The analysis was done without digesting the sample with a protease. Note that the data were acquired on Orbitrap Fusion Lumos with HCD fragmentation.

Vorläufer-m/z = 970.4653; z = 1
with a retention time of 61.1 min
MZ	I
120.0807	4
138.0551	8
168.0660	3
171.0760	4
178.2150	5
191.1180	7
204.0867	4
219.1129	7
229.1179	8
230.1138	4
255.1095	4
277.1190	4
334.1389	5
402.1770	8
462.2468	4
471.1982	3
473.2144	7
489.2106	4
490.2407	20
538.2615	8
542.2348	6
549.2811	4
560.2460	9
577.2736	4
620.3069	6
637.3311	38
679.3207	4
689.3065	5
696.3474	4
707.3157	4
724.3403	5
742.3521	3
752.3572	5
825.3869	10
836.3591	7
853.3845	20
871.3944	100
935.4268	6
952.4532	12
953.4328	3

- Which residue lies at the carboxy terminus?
  Valine, i.e. V.

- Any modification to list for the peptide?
  No, there is none to report.

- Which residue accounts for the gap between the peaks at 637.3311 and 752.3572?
  Taking the difference yields 115.0261, in agreement with aspartate (D), residue mass 115.0269.

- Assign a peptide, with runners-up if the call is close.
  AFDRSFEV, probability 99%

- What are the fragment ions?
  - Imm-F, 120.0807
- a2, 191.1180
- b2, 219.1129
- y2-H2O, 229.1179
- int(FE), 277.1190
- b3, 334.1389
- a4, 462.2468
- b4-NH3, 473.2144
- b4, 490.2407
- a5, 549.2811
- b5-NH3, 560.2460
- b5, 577.2736
- y5-NH3, 620.3069
- y5, 637.3311
- a6, 696.3474
- b6-NH3, 707.3157
- b6, 724.3403
- y6, 752.3572
- a7, 825.3869
- b7-NH3, 836.3591
- b7, 853.3845
- precursor-H2O, 952.4532
- precursor-NH3, 953.4328

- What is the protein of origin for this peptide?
  L-xylulose reductase (DCXR, Q7Z4W1), residues 99 to 106.

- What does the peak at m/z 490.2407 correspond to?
  The identity of the m/z 490.2407 peak is b4: the first 4 residues (AFDR), charge 1+.

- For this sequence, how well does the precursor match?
  theoretical_mz=970.4629; error=+2.5 ppm.